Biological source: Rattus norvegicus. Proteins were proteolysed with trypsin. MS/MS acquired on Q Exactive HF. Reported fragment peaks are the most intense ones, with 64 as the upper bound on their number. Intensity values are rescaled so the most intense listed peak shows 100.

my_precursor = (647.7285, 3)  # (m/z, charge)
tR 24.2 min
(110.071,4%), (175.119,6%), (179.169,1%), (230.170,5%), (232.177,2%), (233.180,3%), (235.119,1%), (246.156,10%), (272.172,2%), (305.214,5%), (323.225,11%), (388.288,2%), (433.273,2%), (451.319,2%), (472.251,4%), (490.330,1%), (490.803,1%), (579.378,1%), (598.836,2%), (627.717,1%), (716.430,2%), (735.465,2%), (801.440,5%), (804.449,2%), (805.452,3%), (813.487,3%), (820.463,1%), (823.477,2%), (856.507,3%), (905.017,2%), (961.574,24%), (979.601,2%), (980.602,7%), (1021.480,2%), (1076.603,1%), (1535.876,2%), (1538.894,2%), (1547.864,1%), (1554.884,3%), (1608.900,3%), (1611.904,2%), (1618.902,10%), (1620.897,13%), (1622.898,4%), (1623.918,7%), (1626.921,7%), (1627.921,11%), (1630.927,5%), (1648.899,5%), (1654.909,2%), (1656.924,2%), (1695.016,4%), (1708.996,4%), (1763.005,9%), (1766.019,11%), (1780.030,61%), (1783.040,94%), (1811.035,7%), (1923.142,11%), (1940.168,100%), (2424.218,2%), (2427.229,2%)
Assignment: [TMTpro]-QK[TMTpro]N[Deamidated]GK[TMTpro]PEAR (fairly confident)
Theoretical neutral mass: 1940.1625 Da | Mass error: +0.6 ppm | Share of listed intensity explained: 12% | Bond coverage: 6 of 8 | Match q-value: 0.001 | From protein: Breast carcinoma-amplified sequence 1 homolog (Bcas1, Q3ZB98) | Taxon: Rattus norvegicus | Measured neutral mass: 1940.164 Da | Residues the ladder does not order: G4-K5, P6-E7
Explained peaks: y1 (175.119) | y2 (246.156) | y4 (472.251) | y6 (961.574) | y7 (1076.603) | b1 (433.273) | b3 (980.602) | b3(2+) (490.803) | b5(2+) (735.465) | whole tag (305.214)